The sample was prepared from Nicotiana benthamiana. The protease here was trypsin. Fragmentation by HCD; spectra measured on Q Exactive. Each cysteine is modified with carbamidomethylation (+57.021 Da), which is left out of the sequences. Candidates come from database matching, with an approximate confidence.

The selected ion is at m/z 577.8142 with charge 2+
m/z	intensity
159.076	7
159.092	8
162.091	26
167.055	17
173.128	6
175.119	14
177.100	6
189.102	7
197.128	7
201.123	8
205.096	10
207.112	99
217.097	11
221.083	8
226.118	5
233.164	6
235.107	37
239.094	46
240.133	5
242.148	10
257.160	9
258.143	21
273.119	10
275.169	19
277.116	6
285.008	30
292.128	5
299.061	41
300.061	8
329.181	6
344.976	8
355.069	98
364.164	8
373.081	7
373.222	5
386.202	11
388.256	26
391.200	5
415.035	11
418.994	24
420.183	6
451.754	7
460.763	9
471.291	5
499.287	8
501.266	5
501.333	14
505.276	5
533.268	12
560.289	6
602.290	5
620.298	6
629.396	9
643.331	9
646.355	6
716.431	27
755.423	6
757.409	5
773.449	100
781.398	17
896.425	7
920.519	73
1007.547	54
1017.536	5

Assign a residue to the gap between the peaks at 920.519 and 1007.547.
Between the peaks lies a gap of 87.028, matching serine (S), for which the residue mass is 87.032.

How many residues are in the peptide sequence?
The peptide has 10 residues.

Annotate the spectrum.
275.169: y2 +QK | 388.256: y3 +L | 501.333: y4 +L | 629.396: y5 +Q | 716.431: y6 +S | 773.449: y7 +G | 920.519: y8 +F | 460.763: y8^2 | 1007.547: y9 +S | 235.107: b2 +FS | 257.160: y2-H2O | 258.143: y2-NH3 | 451.754: y8-H2O^2 | 217.097: b2-H2O | 364.164: b3-H2O | 207.112: a2 | 177.100: FG-CO internal | 205.096: FG internal | 242.148: QL internal | 273.119: GSQ internal | 292.128: SFG internal | 329.181: SQL internal | 386.202: GSQL internal | 420.183: FGSQ internal

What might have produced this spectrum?
FSFGSQLLQK [99%]

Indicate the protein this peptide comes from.
Protein transport protein sec16 (LOC104238783, A0A1U7XX59, Nicotiana sylvestris), residues 1233 to 1242 (other genes whose proteins hold it: 7).